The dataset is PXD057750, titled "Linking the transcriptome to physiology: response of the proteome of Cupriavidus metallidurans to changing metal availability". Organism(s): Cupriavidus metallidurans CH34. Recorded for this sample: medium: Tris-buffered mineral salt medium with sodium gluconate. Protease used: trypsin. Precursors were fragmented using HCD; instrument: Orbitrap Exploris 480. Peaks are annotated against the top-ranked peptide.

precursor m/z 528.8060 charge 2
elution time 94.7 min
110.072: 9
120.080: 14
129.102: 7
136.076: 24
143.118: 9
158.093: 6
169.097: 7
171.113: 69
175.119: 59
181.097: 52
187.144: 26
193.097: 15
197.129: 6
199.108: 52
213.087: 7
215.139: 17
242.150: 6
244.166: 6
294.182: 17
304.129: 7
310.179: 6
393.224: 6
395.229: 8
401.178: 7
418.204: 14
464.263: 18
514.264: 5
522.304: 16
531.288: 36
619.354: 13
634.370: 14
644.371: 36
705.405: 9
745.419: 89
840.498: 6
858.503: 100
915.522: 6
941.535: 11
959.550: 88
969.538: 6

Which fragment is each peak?
y1 at 175.119, y3 at 418.204, y4 at 531.288, y5 at 644.371, y6 at 745.419, y7 at 858.503, y8 at 959.550, b2 at 199.108, y1-NH3 at 158.093, y3-NH3 at 401.178, y4-NH3 at 514.264, y7-H2O at 840.498, y8-H2O at 941.535, b2-H2O at 181.097, b3-H2O at 294.182, b4-H2O at 395.229, a2 at 171.113, int. TL-CO at 187.144, int. TL-H2O at 197.129, int. TL at 215.139, int. LQ at 242.150

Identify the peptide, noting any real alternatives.
PTLTLLQDR (confidence 0.99)

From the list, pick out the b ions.
b2.

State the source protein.
Phosphogluconate dehydratase (edd1, Q1LB15), residues 586 to 594.

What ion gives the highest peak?
Ion: y7. m/z: 858.503. Corresponds to the last 7 residues (LTLLQDR), charge 1+.

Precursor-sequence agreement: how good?
Since the calculated m/z is 528.8060, the error works out to -0.1 ppm.